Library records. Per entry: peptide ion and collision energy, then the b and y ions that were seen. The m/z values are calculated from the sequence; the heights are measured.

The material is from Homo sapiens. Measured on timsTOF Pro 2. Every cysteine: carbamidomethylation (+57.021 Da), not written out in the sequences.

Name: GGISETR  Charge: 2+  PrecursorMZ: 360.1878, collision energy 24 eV
276.167(12%) y2
315.166(20%) b4
405.209(30%) y3
492.241(100%) y4
605.325(45%) y5
662.347(39%) y6

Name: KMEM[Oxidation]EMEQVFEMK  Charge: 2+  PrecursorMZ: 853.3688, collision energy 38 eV
407.196(100%) y3
554.264(17%) y4
653.333(26%) y5
665.263(59%) b5
796.304(19%) b6
925.346(22%) b7
1041.474(26%) y8
1053.405(25%) b8
1152.473(15%) b9
1170.517(18%) y9

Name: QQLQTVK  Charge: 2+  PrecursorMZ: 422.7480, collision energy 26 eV
246.181(59%) y2
347.229(94%) y3
370.208(34%) b3
475.287(79%) y4
498.267(7%) b4
588.372(100%) y5
599.315(66%) b5
698.383(34%) b6
716.430(39%) y6